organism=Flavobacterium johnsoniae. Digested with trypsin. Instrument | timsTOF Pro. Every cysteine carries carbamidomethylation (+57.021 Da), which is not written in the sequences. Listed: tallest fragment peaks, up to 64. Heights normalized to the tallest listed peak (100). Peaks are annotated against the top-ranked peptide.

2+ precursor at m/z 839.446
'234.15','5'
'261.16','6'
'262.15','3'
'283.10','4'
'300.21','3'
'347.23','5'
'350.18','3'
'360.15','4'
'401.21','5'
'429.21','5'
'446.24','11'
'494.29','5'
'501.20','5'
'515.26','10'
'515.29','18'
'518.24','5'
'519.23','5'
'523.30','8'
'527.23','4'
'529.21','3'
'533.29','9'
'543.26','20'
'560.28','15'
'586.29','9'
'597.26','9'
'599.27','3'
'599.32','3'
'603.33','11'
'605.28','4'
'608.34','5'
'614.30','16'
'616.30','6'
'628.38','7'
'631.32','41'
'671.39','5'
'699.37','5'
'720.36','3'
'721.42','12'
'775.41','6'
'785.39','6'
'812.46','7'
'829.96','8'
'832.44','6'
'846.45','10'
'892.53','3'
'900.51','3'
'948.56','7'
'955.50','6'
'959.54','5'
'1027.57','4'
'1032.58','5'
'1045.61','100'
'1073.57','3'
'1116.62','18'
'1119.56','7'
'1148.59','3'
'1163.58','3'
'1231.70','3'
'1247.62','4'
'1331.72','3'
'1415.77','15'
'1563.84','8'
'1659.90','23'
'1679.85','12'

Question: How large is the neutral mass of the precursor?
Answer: With 1.00728 as the proton mass, (m/z − 1.00728) × 2 = 1676.877 Da.

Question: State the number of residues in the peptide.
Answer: Number of residues: 15.

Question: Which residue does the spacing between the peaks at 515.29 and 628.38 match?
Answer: That is a gap of 113.09, so it matches leucine or isoleucine (L/I) (residue mass 113.08).

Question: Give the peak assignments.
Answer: 262.15 (y2+); 401.21 (y4-NH3+); 515.29 (y5+); 560.28 (y10++); 628.38 (y6+); 775.41 (y7+); 832.44 (b7+); 846.45 (y8+); 959.54 (y9+); 1119.56 (y10+); 1163.58 (b10+); 1247.62 (y11+)

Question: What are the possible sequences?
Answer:
- IGLFQCIAM(+15.99)IPGVSR	high